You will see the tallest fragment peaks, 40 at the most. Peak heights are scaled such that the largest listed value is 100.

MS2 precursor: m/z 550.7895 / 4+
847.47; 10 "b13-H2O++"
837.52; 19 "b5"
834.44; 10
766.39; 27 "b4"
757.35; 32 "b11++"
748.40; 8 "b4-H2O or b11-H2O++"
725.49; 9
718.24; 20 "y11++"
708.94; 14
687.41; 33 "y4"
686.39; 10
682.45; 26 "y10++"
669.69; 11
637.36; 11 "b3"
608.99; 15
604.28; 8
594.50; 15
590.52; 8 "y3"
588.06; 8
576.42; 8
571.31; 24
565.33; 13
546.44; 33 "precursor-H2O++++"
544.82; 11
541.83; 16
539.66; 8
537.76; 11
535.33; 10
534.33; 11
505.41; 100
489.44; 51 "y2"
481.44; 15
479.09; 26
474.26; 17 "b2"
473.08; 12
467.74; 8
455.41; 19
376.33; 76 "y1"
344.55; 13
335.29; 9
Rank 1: (tmt)-DEYEAPTIVLDPTIK(tmt), carrying a calcium ion in place of two protons (+37.947 Da) at an undetermined site
Certainty: strong
Species: Mus musculus

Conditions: The analysed material came from Mus musculus. Sample details: strain: Diversity Outbred; material: heart; mixed in run: 10 mice of ages 6, 12 and 18 months, both sexes. The proteins were cleaved with trypsin. Mass spectrometer: Orbitrap Fusion. Fragmentation method: CID. Low-resolution MS/MS; allow 0.5 m/z on fragment masses.